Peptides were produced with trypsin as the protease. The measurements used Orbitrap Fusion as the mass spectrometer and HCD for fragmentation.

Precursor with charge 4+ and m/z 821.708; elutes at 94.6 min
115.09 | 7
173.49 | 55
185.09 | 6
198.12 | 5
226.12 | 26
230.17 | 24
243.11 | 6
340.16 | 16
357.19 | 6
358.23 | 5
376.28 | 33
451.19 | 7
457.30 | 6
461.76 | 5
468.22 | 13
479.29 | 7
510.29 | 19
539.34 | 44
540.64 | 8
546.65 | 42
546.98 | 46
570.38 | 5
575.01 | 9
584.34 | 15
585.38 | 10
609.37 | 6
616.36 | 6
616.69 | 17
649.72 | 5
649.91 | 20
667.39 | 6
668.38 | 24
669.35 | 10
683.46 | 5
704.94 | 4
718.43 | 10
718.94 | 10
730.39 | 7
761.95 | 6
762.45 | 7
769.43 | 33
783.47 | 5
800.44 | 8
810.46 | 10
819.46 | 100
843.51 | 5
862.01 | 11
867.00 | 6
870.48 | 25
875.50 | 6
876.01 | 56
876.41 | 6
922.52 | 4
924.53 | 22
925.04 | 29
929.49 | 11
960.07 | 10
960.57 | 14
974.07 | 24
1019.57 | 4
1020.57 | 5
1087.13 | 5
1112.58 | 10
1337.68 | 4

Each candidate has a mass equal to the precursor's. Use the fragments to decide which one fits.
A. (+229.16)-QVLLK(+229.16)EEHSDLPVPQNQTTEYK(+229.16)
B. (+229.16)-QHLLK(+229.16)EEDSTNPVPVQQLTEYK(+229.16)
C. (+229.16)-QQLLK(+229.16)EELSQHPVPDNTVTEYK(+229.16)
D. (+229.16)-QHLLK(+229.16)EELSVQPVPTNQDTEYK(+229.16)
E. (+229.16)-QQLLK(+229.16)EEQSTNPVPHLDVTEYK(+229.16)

A - (+229.16)-QVLLK(+229.16)EEHSDLPVPQNQTTEYK(+229.16).

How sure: confident, 99%
Fragment matches: internal PQ-CO at 198.12, internal PQ at 226.12, whole tag at 230.17, internal QN at 243.11, internal PQN at 340.16, b1 at 358.23, y1 at 376.28, b2 at 457.30, internal PQNQ at 468.22, b8^3+ at 479.29, y2 at 539.34, b10^3+ at 546.65, b10^3+ isotope at 546.98, b3 at 570.38, b11^3+ at 584.34, b6^2+ at 585.38, b12^3+ at 616.69, b13^3+ at 649.72, b7^2+ at 649.91, y3 at 668.38, y9^2+ at 669.35, b4 at 683.46, b8^2+ at 718.43, b8^2+ isotope at 718.94, b9^2+ at 761.95, b9^2+ isotope at 762.45, y4 at 769.43, b10-H2O^2+ at 810.46, b10^2+ at 819.46, b11-H2O^2+ at 867.00, y5 at 870.48, b11^2+ at 876.01, b12^2+ at 924.53, b12^2+ isotope at 925.04, b13^2+ at 974.07, y7 at 1112.58, y9 at 1337.68
Probable second peptide in the scan: (+229.16)-VSAENAAGLSEPSPPSAYQK(+229.16), charge 3, m/z 821.10; its peaks: y3 at 667.39, b5 at 730.39, b8 at 929.49, y7 at 1019.57